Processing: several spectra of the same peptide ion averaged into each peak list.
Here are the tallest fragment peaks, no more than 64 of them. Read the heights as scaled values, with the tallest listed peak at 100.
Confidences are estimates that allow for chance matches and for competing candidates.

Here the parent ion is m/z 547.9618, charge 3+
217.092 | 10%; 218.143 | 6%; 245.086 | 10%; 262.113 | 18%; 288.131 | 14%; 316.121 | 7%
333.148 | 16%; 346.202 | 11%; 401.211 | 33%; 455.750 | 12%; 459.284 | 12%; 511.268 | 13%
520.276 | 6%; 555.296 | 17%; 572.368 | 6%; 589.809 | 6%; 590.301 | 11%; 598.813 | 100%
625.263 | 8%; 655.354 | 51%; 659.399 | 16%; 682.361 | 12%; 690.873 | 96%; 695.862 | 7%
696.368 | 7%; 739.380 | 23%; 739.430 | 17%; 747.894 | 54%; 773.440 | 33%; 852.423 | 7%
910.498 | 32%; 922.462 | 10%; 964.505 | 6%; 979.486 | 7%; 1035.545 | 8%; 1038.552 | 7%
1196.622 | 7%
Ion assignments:
y2 218.143
b2-NH3 245.086
b2 262.113
b3-NH3 316.121
b3 333.148
y3 346.202
y8^2+ 455.750
y4 459.284
y9-NH3^2+ 511.268
y10^2+ 555.296
y5 572.368
y11-H2O^2+ 589.809
y11-NH3^2+ 590.301
y11^2+ 598.813
y12^2+ 655.354
y6 659.399
y13-NH3^2+ 682.361
y13^2+ 690.873
b14-H2O^2+ 739.380
y14^2+ 747.894
y7 773.440
y8 910.498
y9 1038.552
y11 1196.622
Match: FNALSAQHNSLLQAK
Posterior probability: 99%
Mods: none
Formula: C72H116N22O22
Theoretical neutral mass: 1640.8635 Da
Explained intensity: 80%
Cleavages seen: 13 of 14

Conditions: Source species: Zea mays. Fragmentation | CID.